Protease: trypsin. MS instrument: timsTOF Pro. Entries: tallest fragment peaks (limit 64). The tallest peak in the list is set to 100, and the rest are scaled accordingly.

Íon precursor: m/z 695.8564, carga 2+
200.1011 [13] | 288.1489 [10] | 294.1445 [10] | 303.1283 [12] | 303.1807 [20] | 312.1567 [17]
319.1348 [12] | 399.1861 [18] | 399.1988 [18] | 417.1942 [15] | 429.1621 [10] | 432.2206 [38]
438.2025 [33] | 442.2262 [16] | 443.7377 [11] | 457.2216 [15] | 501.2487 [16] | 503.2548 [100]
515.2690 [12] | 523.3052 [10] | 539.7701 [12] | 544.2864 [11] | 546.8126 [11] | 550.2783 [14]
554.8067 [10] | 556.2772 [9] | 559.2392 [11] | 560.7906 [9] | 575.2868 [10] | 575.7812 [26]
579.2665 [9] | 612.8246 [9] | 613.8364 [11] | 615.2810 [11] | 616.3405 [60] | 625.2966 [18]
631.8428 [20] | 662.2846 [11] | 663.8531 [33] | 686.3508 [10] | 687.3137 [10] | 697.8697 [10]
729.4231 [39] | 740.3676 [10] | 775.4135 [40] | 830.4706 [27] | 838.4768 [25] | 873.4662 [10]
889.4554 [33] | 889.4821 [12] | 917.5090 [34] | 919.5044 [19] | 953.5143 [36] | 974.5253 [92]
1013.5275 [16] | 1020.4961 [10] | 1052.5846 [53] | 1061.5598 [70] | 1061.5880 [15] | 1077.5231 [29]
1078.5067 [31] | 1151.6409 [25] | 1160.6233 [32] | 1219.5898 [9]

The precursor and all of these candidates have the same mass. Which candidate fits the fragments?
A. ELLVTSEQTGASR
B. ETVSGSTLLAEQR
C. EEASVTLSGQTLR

Pick B, ETVSGSTLLAEQR. b and y ions matched in the spectrum: 0 for A, 11 for B and 1 for C.

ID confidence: 90%
Assignments: 303.18: y2; 312.16: b3-H2O; 399.19: b4-H2O; 417.19: b4; 432.22: y3; 442.23: int. LAEQ; 503.25: y4; 616.34: y5; 729.42: y6; 830.47: y7; 917.51: y8; 974.53: y9; 1061.56: y10; 1160.62: y11
Probable second peptide in the scan: AVAAGMNPM(ox)DLKR, 2+, precursor 695.35. Ions: 501.25: b6; 775.41: y6; 889.46: y7; 1020.50: y8; 1077.52: y9; 1219.59: y11